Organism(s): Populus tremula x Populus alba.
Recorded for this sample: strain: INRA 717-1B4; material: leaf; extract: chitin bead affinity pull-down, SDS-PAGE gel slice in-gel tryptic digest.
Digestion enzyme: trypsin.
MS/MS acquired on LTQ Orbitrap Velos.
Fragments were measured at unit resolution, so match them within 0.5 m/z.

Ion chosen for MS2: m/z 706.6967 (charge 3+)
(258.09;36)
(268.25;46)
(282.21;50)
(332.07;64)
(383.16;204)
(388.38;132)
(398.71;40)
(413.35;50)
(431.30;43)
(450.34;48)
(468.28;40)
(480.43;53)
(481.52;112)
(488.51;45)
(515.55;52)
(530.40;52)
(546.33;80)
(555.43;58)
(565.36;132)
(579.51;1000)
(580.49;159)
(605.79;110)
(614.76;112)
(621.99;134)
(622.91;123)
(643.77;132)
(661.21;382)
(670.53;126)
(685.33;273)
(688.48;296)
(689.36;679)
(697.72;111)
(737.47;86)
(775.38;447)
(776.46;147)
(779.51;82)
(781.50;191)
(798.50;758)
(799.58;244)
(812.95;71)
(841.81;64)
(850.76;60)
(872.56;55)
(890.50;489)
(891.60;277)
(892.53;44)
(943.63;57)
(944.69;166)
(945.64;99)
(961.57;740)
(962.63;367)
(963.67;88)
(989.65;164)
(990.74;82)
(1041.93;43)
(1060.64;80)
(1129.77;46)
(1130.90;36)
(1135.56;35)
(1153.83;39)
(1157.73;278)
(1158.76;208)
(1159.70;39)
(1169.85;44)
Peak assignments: y4 (450.34), y5 +D (565.36), y7 +PL (775.38), y7²⁺ (388.38), y8 +D (890.50), y9 +V (989.65), y10 +A (1060.64), y11 +P (1157.73), y11²⁺ (579.51), y12²⁺ +Y (661.21), b6 (685.33), b7 +I (798.50), b8 +Y (961.57), b8²⁺ (481.52), b10 +PA (1129.77), b11²⁺ +V (614.76), y8-H2O (872.56), b2-NH3 (282.21), b7-NH3 (781.50), b8-H2O (943.63), y7 isotope (776.46), b7 isotope (799.58), y8 isotope (891.60), b8 isotope (962.63), y9 isotope (990.74), b10 isotope (1130.90), y11 isotope (1158.76)
Candidate sequences:
#1 (cam)-QISELGIYPAVDPLDSTSR [60%]
#2 QISE(cam)LGIYPAVDPLDSTSR [5%]
#3 another sequence or form [35%]
The site of the modification is ambiguous.